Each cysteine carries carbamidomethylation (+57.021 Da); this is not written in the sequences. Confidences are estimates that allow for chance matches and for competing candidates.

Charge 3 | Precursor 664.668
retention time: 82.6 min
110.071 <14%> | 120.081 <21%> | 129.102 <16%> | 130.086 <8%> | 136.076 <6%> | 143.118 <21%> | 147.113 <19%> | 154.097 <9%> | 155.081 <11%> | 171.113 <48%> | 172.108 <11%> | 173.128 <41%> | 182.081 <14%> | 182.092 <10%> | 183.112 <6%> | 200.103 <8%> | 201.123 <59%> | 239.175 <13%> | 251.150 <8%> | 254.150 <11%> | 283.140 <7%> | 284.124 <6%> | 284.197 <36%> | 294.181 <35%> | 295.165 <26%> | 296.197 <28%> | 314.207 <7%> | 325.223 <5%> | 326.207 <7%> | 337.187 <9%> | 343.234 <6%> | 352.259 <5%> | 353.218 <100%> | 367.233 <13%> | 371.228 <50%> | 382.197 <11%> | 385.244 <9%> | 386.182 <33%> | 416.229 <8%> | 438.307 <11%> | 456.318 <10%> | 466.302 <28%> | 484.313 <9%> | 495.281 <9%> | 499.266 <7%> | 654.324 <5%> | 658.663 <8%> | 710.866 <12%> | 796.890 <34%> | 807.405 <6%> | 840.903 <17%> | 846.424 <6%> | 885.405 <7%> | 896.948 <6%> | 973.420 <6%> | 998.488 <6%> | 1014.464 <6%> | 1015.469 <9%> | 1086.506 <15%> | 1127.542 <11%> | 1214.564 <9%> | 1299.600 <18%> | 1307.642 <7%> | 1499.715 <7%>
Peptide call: QATVGDINTERPGMLDFK
Confidence in the match: highly likely
Other possibilities: none close
Modifications: none
Elemental formula: C85H138N24O29S
Theoretical neutral mass: 1990.9782 Da
Protein match: Acyl-CoA-binding protein (DBI, P07107)
Residues: 34-51
Protein's organism: Bos taurus
Residues whose order the peaks leave open: Q1-A2, G5-D6, N8-R11, P12-D16
What each peak is: 120.081 -> imm F; 129.102 -> y1-H2O; 130.086 -> y1-NH3; 147.113 -> y1; 172.108 -> a2; 182.092 -> b2-H2O; 200.103 -> b2; 283.140 -> b3-H2O; 284.124 -> b3-NH3; 294.181 -> y2; 654.324 -> y11++; 658.663 -> p-H2O+++; 710.866 -> y12++; 796.890 -> y14++; 807.405 -> y7; 840.903 -> b16-H2O++; 846.424 -> y15++; 896.948 -> y16++; 1307.642 -> y11

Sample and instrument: Source species: Bos taurus. Conditions of this sample: material: rod outer segment membranes. Digest: trypsin. The peptide ions were fragmented by HCD; the mass spectrometer was Orbitrap Exploris 480.